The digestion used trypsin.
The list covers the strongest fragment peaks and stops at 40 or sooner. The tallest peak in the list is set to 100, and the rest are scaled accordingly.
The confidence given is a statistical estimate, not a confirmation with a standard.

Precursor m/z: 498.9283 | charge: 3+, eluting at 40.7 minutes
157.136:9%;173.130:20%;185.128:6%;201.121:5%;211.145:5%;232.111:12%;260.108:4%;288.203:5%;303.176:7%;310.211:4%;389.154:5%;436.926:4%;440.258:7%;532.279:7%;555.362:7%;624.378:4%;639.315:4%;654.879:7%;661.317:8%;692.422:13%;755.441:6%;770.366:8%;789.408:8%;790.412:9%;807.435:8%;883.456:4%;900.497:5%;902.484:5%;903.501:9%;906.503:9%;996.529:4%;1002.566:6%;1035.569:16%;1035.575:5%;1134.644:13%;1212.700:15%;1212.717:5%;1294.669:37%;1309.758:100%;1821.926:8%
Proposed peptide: SIC(cam)VEVDHGLLPR
Probability correct: 99%
Formula: C64H107N19O20S; Monoisotopic mass: 1493.7660 Da; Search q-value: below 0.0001
Assigned peaks: 173.130 a2; 201.121 b2; 555.362 y5; 639.315 y11-NH3^2+; 692.422 y6; 790.412 y7-NH3; 807.435 y7; 906.503 y8; 1035.569 y9; 1134.644 y10; 1294.669 y11